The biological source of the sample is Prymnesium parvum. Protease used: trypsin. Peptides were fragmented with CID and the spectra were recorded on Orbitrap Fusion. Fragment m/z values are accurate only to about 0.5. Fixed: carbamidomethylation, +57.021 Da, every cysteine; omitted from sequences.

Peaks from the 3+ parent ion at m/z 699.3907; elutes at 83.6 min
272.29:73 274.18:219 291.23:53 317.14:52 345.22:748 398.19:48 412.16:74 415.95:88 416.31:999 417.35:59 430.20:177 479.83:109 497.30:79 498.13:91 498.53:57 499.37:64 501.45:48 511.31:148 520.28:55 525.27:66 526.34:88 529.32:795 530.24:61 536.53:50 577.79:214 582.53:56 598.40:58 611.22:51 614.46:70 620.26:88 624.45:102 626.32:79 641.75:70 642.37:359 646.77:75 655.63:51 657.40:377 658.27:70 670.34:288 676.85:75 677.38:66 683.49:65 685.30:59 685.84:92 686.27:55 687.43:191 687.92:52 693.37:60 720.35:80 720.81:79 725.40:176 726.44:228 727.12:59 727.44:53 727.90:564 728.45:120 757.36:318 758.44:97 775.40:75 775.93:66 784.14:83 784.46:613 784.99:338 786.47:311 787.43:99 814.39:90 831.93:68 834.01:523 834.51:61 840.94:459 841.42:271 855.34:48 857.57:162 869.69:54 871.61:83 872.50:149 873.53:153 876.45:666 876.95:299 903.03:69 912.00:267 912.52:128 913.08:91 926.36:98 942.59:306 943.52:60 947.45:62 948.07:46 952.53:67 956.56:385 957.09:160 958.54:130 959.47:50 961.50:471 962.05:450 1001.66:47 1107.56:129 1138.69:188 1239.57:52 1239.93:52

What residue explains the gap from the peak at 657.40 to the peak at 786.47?
Gap: 129.07 | Match: glutamate (E) | Residue mass: 129.04

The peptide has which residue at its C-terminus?
Arginine, symbol R.

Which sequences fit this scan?
AISSAVLDGKPVTAEQLAAVR - near certain, 99%

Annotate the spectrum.
274.18 y2 | 345.22 y3 | 416.31 y4 | 657.40 y6 | 786.47 y7 | 857.57 y8 | 958.54 y9 | 577.79 y11(2+) | 670.34 y13(2+) | 727.90 y14(2+) | 834.01 y16(2+) | 869.69 y17(2+) | 956.56 y19(2+) | 272.29 b3 | 430.20 b5 | 642.37 b7 | 757.36 b8 | 814.39 b9 | 942.59 b10 | 1138.69 b12 | 620.26 b13(2+) | 720.35 b15(2+) | 840.94 b17(2+) | 876.45 b18(2+) | 912.00 b19(2+) | 961.50 b20(2+) | 624.45 b7-H2O | 479.83 y9(2+) or y14-H2O(3+) | 529.32 y5 or b6 | 784.46 y15(2+) or b16(2+) | 417.35 y4 13C | 658.27 y6 13C | 758.44 b8 13C | 787.43 y7 13C | 943.52 b10 13C | 959.47 y9 13C

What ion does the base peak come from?
Ion y4 is the peak at m/z 416.31: the last 4 residues (AAVR), charge 1+.

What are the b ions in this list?
b3, b5, b7, b8, b9, b10, b12, b13, b15, b17, b18, b19 and b20.

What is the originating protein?
Uncharacterized protein (AB1Y20_003908, A0AB34J558), residues 292 to 312.

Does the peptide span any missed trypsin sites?
Missed cleavages: none.